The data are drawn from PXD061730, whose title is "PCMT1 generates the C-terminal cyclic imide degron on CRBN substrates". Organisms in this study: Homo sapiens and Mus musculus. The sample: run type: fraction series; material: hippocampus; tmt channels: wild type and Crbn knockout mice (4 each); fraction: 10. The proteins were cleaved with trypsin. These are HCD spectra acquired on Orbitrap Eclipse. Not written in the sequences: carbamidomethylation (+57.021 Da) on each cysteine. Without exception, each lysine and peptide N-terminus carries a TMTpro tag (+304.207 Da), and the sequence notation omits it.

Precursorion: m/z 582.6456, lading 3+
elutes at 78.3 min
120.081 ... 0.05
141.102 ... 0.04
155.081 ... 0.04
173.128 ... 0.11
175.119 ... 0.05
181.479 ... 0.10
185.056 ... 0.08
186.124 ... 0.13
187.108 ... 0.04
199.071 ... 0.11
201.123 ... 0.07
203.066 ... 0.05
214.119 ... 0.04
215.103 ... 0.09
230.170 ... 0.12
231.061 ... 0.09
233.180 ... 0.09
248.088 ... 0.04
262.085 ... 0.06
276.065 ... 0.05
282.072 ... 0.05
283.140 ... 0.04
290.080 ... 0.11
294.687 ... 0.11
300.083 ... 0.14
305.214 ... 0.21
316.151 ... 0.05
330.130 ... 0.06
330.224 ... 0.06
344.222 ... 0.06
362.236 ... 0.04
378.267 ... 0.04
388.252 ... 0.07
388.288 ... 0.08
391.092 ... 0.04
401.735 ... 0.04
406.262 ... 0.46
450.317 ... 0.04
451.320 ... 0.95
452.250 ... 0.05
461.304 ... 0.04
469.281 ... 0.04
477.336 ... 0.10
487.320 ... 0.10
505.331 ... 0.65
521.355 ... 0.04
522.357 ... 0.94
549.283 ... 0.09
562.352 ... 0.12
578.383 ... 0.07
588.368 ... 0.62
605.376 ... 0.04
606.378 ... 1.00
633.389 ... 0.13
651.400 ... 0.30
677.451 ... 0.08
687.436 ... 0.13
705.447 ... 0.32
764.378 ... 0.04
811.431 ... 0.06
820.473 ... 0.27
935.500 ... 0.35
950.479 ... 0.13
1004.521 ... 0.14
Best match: TVTVN[Deamidated]DCEAK (99%)
Formula: C61[13C]14H126N14[15N]4O26S
Share of listed intensity explained: 76%
Backbone bonds with an ion: 9 of 9
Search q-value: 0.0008
From protein: Sodium- and chloride-dependent GABA transporter 3 (Slc6a11, P31650)
Annotation: [(173.128, "internal VT-CO"), (187.108, "internal VN[Deamidated]-CO"), (201.123, "internal VT"), (203.066, "internal N[Deamidated]D-CO"), (215.103, "internal VN[Deamidated]"), (231.061, "internal N[Deamidated]D"), (262.085, "internal CE-CO"), (276.065, "internal DC"), (290.080, "internal CE"), (305.214, "tag ion"), (316.151, "internal TVN[Deamidated]"), (330.130, "internal VN[Deamidated]D"), (378.267, "a1"), (391.092, "internal N[Deamidated]DC"), (406.262, "b1"), (451.320, "y1"), (477.336, "a2"), (487.320, "b2-H2O"), (505.331, "b2"), (522.357, "y2"), (578.383, "a3"), (588.368, "b3-H2O"), (606.378, "b3"), (633.389, "y3-H2O"), (651.400, "y3"), (677.451, "a4"), (687.436, "b4-H2O"), (705.447, "b4"), (811.431, "y4"), (820.473, "b5"), (935.500, "b6")]